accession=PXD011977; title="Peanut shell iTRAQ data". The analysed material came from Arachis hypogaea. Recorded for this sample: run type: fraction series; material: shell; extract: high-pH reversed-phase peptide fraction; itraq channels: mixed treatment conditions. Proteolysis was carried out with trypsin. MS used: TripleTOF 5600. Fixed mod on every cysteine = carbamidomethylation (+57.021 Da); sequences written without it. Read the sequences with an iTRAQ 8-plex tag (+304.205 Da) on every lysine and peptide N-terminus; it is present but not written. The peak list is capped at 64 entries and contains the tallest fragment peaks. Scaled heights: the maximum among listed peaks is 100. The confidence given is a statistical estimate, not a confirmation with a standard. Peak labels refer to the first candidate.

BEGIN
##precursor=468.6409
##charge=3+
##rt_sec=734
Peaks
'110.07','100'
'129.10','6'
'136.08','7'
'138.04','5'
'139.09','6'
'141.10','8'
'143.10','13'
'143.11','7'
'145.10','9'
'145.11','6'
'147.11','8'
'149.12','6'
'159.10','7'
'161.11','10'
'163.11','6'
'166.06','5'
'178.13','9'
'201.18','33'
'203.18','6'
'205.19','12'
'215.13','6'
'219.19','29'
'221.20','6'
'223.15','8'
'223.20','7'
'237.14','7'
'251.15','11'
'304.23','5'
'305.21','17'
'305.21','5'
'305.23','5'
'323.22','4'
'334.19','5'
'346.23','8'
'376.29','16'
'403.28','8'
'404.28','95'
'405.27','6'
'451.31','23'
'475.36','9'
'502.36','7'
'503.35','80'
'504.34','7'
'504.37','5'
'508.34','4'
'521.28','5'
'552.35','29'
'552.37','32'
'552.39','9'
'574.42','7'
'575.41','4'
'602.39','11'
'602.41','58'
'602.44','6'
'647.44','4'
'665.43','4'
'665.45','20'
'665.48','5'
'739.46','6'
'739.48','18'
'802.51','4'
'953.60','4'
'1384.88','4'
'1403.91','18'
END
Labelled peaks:
H immonium 110.07
b1 404.28
b2 503.35
b3 602.41
y2 552.37
y1 451.31
y3 665.45
precursor 1403.91
b4 739.48
a1 376.29
int. HI 251.15
a2 475.36
int. HI-CO 223.15
a3 574.42
int. VH 237.14
cleaved tag 305.21
b6 953.60
y3-H2O 647.44
y4 802.51
Matches: {"VVVHITK": "secure, 99%"}
Modifications: only the fixed ones | Molecular formula: C51[13C]14H114N16[15N]2O15 | Monoisotopic mass: 1402.9121 Da | Error: -8.0 ppm | Bonds covered: 6 of 6